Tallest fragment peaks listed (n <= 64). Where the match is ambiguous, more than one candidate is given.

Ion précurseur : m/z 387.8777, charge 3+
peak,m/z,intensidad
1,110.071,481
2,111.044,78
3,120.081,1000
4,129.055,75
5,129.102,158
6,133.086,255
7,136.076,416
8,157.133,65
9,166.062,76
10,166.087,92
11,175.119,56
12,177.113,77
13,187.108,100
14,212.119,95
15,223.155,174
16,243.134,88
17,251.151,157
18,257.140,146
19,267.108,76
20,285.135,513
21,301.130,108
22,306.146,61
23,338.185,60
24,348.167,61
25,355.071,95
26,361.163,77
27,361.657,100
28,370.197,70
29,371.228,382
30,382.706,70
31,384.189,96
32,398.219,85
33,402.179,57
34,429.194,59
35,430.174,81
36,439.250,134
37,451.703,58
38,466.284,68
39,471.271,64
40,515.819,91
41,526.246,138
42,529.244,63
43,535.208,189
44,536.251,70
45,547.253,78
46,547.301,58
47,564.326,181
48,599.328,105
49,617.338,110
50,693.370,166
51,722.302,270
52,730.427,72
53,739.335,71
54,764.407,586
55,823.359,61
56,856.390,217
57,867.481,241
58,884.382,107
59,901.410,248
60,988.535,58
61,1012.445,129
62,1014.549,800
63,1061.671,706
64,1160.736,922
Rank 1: FHIAENRKF [confident]
Modifications: none
Chemical formula: C54H80N16O13
Precursor error: +1.9 ppm
Backbone bonds with an ion: 6 of 8
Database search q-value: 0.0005
Protein match: Guanine nucleotide exchange factor VAV3 (VAV3, Q9UKW4)
Position in protein: 728-736
Neutral mass: 1160.611 Da
Fragment ions: 110.071 H immonium, 120.081 F immonium, 166.087 y1, 257.140 a2, 285.135 b2, 338.185 y5-H2O(2+), 382.706 y6(2+), 398.219 b3, 439.250 y7(2+), 547.301 y4-NH3, 564.326 y4, 693.370 y5, 764.407 y6, 1014.549 y8

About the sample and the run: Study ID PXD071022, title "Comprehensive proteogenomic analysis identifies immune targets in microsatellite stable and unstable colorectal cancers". This one is from Homo sapiens. Sample conditions: material: primary tumor tissue (colon); clinical group: colorectal adenocarcinoma; extract: HLA class I peptides (W6/32 immunoprecipitation). A protease was not used on the sample before the peptides were measured. Spectra from Orbitrap Ascend.